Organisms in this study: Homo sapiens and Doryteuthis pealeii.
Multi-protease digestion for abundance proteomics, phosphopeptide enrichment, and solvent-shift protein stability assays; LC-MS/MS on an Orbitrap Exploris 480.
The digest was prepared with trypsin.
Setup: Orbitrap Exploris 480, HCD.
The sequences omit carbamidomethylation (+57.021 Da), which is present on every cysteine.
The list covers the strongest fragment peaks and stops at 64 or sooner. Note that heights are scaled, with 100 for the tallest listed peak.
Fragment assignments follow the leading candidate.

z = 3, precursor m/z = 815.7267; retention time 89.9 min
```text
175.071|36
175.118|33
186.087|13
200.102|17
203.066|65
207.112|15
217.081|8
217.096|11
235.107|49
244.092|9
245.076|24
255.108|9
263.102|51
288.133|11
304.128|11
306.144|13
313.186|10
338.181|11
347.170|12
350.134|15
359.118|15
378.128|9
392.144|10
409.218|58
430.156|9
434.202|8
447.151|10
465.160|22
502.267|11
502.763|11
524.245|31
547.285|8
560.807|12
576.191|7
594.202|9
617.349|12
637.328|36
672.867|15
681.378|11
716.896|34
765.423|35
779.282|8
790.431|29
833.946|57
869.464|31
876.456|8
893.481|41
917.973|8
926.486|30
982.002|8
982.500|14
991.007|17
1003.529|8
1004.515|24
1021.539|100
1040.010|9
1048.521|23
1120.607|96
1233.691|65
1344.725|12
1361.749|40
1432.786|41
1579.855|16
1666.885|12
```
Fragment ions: y1 +R = 175.118, y2 +Y = 338.181, y3 +A = 409.218, y4 +D = 524.245, y5 +L = 637.328, y6 +K = 765.423, y7 +Q = 893.481, y8 +Q = 1021.539, y9 +V = 1120.607, y9 2+ = 560.807, y10 +L = 1233.691, y10 2+ = 617.349, y11 +Q = 1361.749, y11 2+ = 681.378, y12 +A = 1432.786, y12 2+ = 716.896, y13 +F = 1579.855, y13 2+ = 790.431, y14 +S = 1666.885, y14 2+ = 833.946, y15 2+ +A = 869.464, y16 2+ +N = 926.486, y17 2+ +E = 991.007, y18 2+ +D = 1048.521, b2 +SD = 203.066, b3 +F = 350.134, b4 +D = 465.160, b5 +E = 594.202, b7 +NA = 779.282, y7-NH3 = 876.456, y8-H2O = 1003.529, y8-NH3 = 1004.515, y8-H2O 2+ = 502.267, y8-NH3 2+ = 502.763, y11-NH3 = 1344.725, y11-NH3 2+ = 672.867, y16-NH3 2+ = 917.973, y17-H2O 2+ = 982.002, y17-NH3 2+ = 982.500, y18-NH3 2+ = 1040.010, b4-H2O = 447.151, b5-H2O = 576.191, a2 = 175.071, internal-NA = 186.087, internal-AQ = 200.102, internal-SF-CO = 207.112, internal-DE-CO = 217.081, internal-SF-H2O = 217.096, internal-SF = 235.107, internal-EN = 244.092, internal-DE = 245.076, internal-DF = 263.102, internal-ASF-H2O = 288.133, internal-ASF = 306.144, internal-AQL = 313.186, internal-FAQ = 347.170, internal-DEN = 359.118, internal-DFD = 378.128, internal-FDE = 392.144, internal-DENA = 430.156, internal-SFAQ = 434.202
Proposed peptide: SDFDENASFAQLVQQKLDAYR
How sure: very strong
Cleavages seen: 19 of 20 | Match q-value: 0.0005